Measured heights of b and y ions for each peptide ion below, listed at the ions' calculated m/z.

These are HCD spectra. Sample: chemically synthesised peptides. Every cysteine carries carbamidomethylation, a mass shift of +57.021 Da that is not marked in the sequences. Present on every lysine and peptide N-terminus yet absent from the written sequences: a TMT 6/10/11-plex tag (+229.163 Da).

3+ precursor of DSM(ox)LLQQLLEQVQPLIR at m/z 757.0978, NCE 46
	175.119;0.450 <y(1)>
	288.203;0.070 <y(2)>
	345.197;0.180 <b(1)>
	432.229;0.320 <b(2)>
	498.340;0.420 <y(4)>
	579.265;1.000 <b(3)>
	626.398;0.150 <y(5)>
	692.349;0.910 <b(4)>
	725.467;0.170 <y(6)>
	805.433;0.420 <b(5)>
	853.525;0.200 <y(7)>
	933.491;0.110 <b(6)>
	982.568;0.220 <y(8)>
	1061.550;0.050 <b(7)>
	1095.652;0.180 <y(9)>
	1208.736;0.040 <y(10)>

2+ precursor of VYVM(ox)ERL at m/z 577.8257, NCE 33
	132.102;0.130 <y(1)>
	288.203;0.760 <y(2)>
	329.239;1.000 <b(1)>
	417.246;0.160 <y(3)>
	492.302;0.560 <b(2)>
	512.278;0.700 <b(6)(2+)>
	591.370;0.930 <b(3)>
	663.349;0.050 <y(5)>
	738.406;0.410 <b(4)>
	826.413;0.430 <y(6)>
	867.448;0.310 <b(5)>

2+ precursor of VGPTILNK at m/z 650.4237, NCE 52
	329.239;1.000 <b(1)>
	376.276;0.480 <y(1)>
	386.260;0.680 <b(2)>
	483.313;0.070 <b(3)>
	490.319;0.350 <y(2)>
	584.361;0.360 <b(4)>
	603.403;0.220 <y(3)>
	697.445;0.080 <b(5)>
	716.487;0.050 <y(4)>
	810.529;0.020 <b(6)>
	971.609;0.020 <y(7)>

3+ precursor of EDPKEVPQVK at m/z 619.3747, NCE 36
	350.731;0.070 <y(4)(2+)>
	359.213;0.080 <b(1)>
	376.276;0.170 <y(1)>
	464.787;0.040 <y(6)(2+)>
	474.240;0.910 <b(2)>
	475.344;0.120 <y(2)>
	529.300;0.480 <b(5)(2+)>
	578.834;0.410 <b(6)(2+)>
	603.403;0.050 <y(3)>
	627.361;0.020 <b(7)(2+)>
	643.416;0.020 <y(7)(2+)>
	691.390;0.090 <b(8)(2+)>
	691.942;1.000 <y(8)(2+)>
	700.456;0.660 <y(4)>
	740.924;0.060 <b(9)(2+)>
	749.456;0.050 <y(9)(2+)>
	799.524;0.090 <y(5)>
	928.567;0.050 <y(6)>
	1057.593;0.060 <b(5)>
	1156.661;0.060 <b(6)>

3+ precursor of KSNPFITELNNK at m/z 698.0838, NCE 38
	294.218;0.030 <b(1)(2+)>
	337.734;0.060 <b(2)(2+)>
	376.276;0.180 <y(1)>
	394.755;0.680 <b(3)(2+)>
	443.282;0.280 <b(4)(2+)>
	490.319;0.200 <y(2)>
	516.816;1.000 <b(5)(2+)>
	573.358;0.350 <b(6)(2+)>
	587.428;0.040 <b(1)>
	604.362;0.330 <y(3)>
	623.882;0.190 <b(7)(2+)>
	688.403;0.180 <b(8)(2+)>
	717.446;0.170 <y(4)>
	744.945;0.030 <b(9)(2+)>
	788.503;0.120 <b(3)>
	801.966;0.010 <b(10)(2+)>
	846.488;0.100 <y(5)>
	947.536;0.190 <y(6)>
	1032.624;0.040 <b(5)>
	1060.620;0.070 <y(7)>
	1145.708;0.020 <b(6)>
	1207.688;0.010 <y(8)>
	1304.741;0.020 <y(9)>
	1375.799;0.010 <b(8)>

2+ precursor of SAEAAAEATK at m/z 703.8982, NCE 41
	317.202;0.480 <b(1)>
	376.276;0.550 <y(1)>
	388.239;0.360 <b(2)>
	477.323;0.430 <y(2)>
	517.282;1.000 <b(3)>
	548.361;0.580 <y(3)>
	588.319;0.670 <b(4)>
	659.356;0.810 <b(5)>
	677.403;0.300 <y(4)>
	730.393;0.470 <b(6)>
	748.440;0.330 <y(5)>
	819.477;0.340 <y(6)>
	859.436;0.700 <b(7)>
	890.514;0.380 <y(7)>
	930.473;0.300 <b(8)>
	1090.594;0.230 <y(9)>

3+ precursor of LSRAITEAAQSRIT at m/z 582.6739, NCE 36
	120.066;0.154 <y(1)>
	233.150;0.154 <y(2)>
	293.697;0.461 <b(3)(2+)>
	329.216;0.154 <b(4)(2+)>
	343.254;0.077 <b(1)>
	385.758;0.077 <b(5)(2+)>
	436.282;0.154 <b(6)(2+)>
	476.283;0.231 <y(4)>
	500.803;0.615 <b(7)(2+)>
	536.322;0.692 <b(8)(2+)>
	571.840;1.000 <b(9)(2+)>
	604.341;0.385 <y(5)>
	635.869;0.923 <b(10)(2+)>
	675.378;0.538 <y(6)>
	679.385;0.538 <b(11)(2+)>
	702.384;0.154 <y(13)(2+)>
	746.416;0.846 <y(7)>
	757.436;0.077 <b(12)(2+)>
	875.458;0.308 <y(8)>
	976.506;0.385 <y(9)>
	1089.590;0.077 <y(10)>
	1160.627;0.077 <y(11)>

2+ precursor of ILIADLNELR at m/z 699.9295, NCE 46
	175.119;1.000 <y(1)>
	288.203;0.820 <y(2)>
	343.254;0.970 <b(1)>
	417.246;0.070 <y(3)>
	456.338;0.790 <b(2)>
	531.289;0.060 <y(4)>
	569.422;0.350 <b(3)>
	640.460;0.140 <b(4)>
	644.373;0.630 <y(5)>
	755.486;0.620 <b(5)>
	759.400;0.040 <y(6)>
	830.437;0.070 <y(7)>
	868.570;0.060 <b(6)>
	943.521;0.060 <y(8)>
	982.613;0.040 <b(7)>
	1056.605;0.080 <y(9)>

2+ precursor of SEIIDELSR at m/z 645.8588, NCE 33
	175.119;0.444 <y(1)>
	317.202;0.111 <b(1)>
	375.235;0.333 <y(3)>
	446.245;0.333 <b(2)>
	504.278;1.000 <y(4)>
	559.329;0.333 <b(3)>
	672.413;0.222 <b(4)>
	787.440;0.889 <b(5)>
	845.473;0.111 <y(7)>
	916.482;0.444 <b(6)>

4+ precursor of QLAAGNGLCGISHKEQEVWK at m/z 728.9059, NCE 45
	358.229;0.690 <b(1)>
	376.276;1.000 <y(1)>
	471.313;0.670 <b(2)>
	542.350;0.910 <b(3)>
	562.355;0.510 <y(2)>
	613.387;0.490 <b(4)>
	661.423;0.190 <y(3)>
	670.409;0.480 <b(5)>
	702.916;0.060 <y(7)(2+)>
	771.446;0.090 <y(8)(2+)>
	784.451;0.400 <b(6)>
	790.466;0.110 <y(4)>
	814.962;0.110 <y(9)(2+)>
	841.473;0.620 <b(7)>
	918.525;0.120 <y(5)>
	954.557;0.160 <b(8)>
	1047.567;0.120 <y(6)>
	1114.588;0.070 <b(9)>
	1171.609;0.120 <b(10)>

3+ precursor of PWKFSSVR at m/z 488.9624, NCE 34
	175.119;0.830 <y(1)>
	274.187;0.030 <y(2)>
	361.219;0.030 <y(3)>
	435.784;0.380 <b(3)(2+)>
	448.251;0.070 <y(4)>
	476.793;0.140 <y(6)(2+)>
	509.318;0.160 <b(4)(2+)>
	513.302;0.060 <b(2)>
	552.834;0.320 <b(5)(2+)>
	569.832;0.140 <y(7)(2+)>
	595.320;0.120 <y(5)>
	596.350;1.000 <b(6)(2+)>
	645.884;0.610 <b(7)(2+)>
	952.578;0.030 <y(6)>

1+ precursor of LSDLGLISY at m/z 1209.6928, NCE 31
	269.113;0.010 <y(2)>
	343.254;0.150 <b(1)>
	430.286;0.090 <b(2)>
	545.313;0.880 <b(3)>
	658.397;0.290 <b(4)>
	715.419;0.730 <b(5)>
	828.503;1.000 <b(6)>
	941.587;0.540 <b(7)>
	1028.619;0.160 <b(8)>

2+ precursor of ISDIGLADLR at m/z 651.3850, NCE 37
	175.119;0.160 <y(1)>
	288.203;1.000 <y(2)>
	343.254;0.100 <b(1)>
	430.286;0.040 <b(2)>
	545.313;0.310 <b(3)>
	644.373;0.020 <y(6)>
	658.397;0.070 <b(4)>
	715.419;0.170 <b(5)>
	757.457;0.170 <y(7)>
	828.503;0.080 <b(6)>
	872.484;0.010 <y(8)>
	899.540;0.050 <b(7)>
	959.516;0.090 <y(9)>
	1014.567;0.380 <b(8)>